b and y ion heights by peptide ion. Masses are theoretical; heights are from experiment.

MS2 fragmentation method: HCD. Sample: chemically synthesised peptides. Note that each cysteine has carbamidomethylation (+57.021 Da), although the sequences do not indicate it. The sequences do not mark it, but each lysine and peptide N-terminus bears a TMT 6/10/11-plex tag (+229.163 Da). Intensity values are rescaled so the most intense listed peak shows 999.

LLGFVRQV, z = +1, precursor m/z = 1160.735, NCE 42
343.254	999 b1+
402.246	80 y3+
456.338	519 b2+
501.314	30 y4+
513.360	779 b3+
660.428	549 b4+
705.404	40 y6+
759.497	160 b5+
915.598	100 b6+

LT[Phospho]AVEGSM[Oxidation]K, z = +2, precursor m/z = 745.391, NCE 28
343.254	679 b1+
376.276	350 y1+
523.311	70 y2+
524.268	659 b2+
595.305	230 b3+
610.343	100 y3+
667.365	500 y4+
694.374	529 b4+
796.407	539 y5+
823.416	300 b5+
880.438	40 b6+
895.476	260 y6+
966.513	999 y7+

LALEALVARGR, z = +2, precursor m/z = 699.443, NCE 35
175.119	290 y1+
232.140	370 y2+
343.254	959 b1+
388.242	60 y3+
414.291	999 b2+
459.279	120 y4+
527.375	410 b3+
558.347	70 y5+
583.877	300 b9++
612.387	290 b10++
656.418	709 b4+
671.431	140 y6+
727.455	490 b5+
742.468	539 y7+
840.539	360 b6+
871.511	220 y8+
939.608	200 b7+
984.595	150 y9+
1010.645	110 b8+
1055.632	300 y10+
1166.746	70 b9+

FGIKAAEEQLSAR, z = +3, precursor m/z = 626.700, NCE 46
175.119	999 y1+
246.156	170 y2+
333.188	170 y3+
377.239	330 b1+
434.260	589 b2+
446.272	170 y4+
452.805	370 b4++
488.323	310 b5++
523.842	330 b6++
547.344	320 b3+
574.331	390 y5+
588.363	519 b7++
652.884	380 b8++
666.378	50 y10++
703.373	290 y6+
716.914	160 b9++
722.920	20 y11++
751.430	80 y12++
832.416	80 y7+
903.453	150 y8+
974.490	210 y9+
1304.761	10 b8+

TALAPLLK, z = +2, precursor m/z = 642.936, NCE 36
331.218	239 b1+
376.276	358 y1+
402.255	432 b2+
489.360	209 y2+
515.339	641 b3+
586.376	745 b4+
602.444	60 y3+
683.429	30 b5+
699.497	999 y4+
770.534	343 y5+
796.513	134 b6+
883.618	134 y6+
909.597	89 b7+
954.655	149 y7+

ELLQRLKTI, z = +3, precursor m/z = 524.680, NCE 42
132.102	54 y1+
233.150	130 y2+
359.213	586 b1+
430.300	22 y5++
435.274	185 b5++
472.297	999 b2+
494.329	65 y6++
550.871	119 y7++
585.381	727 b3+
590.407	402 y3+
607.413	315 y8++
703.492	304 y4+
713.440	206 b4+
982.625	43 b6+

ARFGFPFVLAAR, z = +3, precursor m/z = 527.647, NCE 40
175.119	999 y1+
229.158	280 b2++
246.156	100 y2+
301.207	90 b1+
302.692	20 b3++
317.193	300 y3+
331.203	170 b4++
387.237	90 y7++
404.737	300 b5++
430.277	589 y4+
453.263	440 b6++
526.798	869 b7++
529.346	639 y5+
576.332	739 b8++
604.377	10 b3+
632.874	330 b9++
640.867	10 y11++
661.398	80 b4+
668.392	110 b10++
676.414	599 y6+
703.911	60 b11++
773.467	729 y7+
808.467	130 b5+
905.519	10 b6+
920.535	50 y8+
977.557	120 y9+
1052.588	160 b7+
1124.625	160 y10+
1151.656	90 b8+
1264.740	20 b9+

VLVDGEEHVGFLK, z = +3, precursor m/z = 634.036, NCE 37
329.239	110 b1+
376.276	280 y1+
442.323	130 b2+
465.292	60 y6++
489.360	210 y2+
541.391	130 b3+
554.795	450 b8++
604.330	50 b9++
622.845	20 y9++
632.840	80 b10++
636.428	150 y3+
656.418	280 b4+
693.450	999 y4+
706.375	20 b11++
713.440	110 b5+
786.435	10 y12++
792.518	330 y5+
842.482	330 b6+
929.577	30 y6+
971.525	709 b7+
1108.584	20 b8+

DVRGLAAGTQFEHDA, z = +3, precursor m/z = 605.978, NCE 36
205.082	50 y2+
300.687	40 b3++
329.198	20 b4++
342.141	320 y3+
345.197	270 b1+
421.258	50 b6++
456.777	50 b7++
471.183	20 y4+
485.288	70 b8++
535.811	180 b9++
599.841	999 b10++
618.252	30 y5+
673.375	450 b11++
736.368	40 y14++
737.896	939 b12++
904.380	20 y8+
975.417	20 y9+
1070.616	40 b9+
1198.674	40 b10+

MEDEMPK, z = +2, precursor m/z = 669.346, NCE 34
361.211	210 b1+
376.276	110 y1+
473.328	999 y2+
490.253	190 b2+
604.369	250 y3+
605.280	649 b3+
733.412	420 y4+
734.323	460 b4+
848.439	160 y5+
865.363	539 b5+
977.481	200 y6+

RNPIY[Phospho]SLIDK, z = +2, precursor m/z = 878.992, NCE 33
376.276	999 y1+
386.271	300 b1+
491.303	180 y2+
500.314	390 b2+
604.387	60 y3+
691.358	50 b9++
710.451	40 b4+
717.471	40 y4+
804.503	50 y5+
953.481	40 b5+
1047.532	30 y6+
1153.597	30 b7+
1257.669	260 y8+
1266.681	60 b8+
1371.712	120 y9+
1381.708	410 b9+

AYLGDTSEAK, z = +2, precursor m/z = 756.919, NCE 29
301.207	410 b1+
376.276	210 y1+
447.313	420 y2+
464.271	420 b2+
576.355	110 y3+
577.355	430 b3+
606.819	20 y9++
634.376	110 b4+
663.387	140 y4+
749.403	999 b5+
764.435	959 y5+
879.462	100 y6+
936.484	470 y7+
937.483	130 b7+
1049.568	250 y8+
1066.525	230 b8+
1137.562	120 b9+
1212.631	290 y9+

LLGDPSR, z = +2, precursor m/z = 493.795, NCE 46
175.119	699 y1+
262.151	50 y2+
343.254	300 b1+
359.204	999 y3+
456.338	110 b2+
513.360	130 b3+
628.387	390 b4+
644.336	10 y6+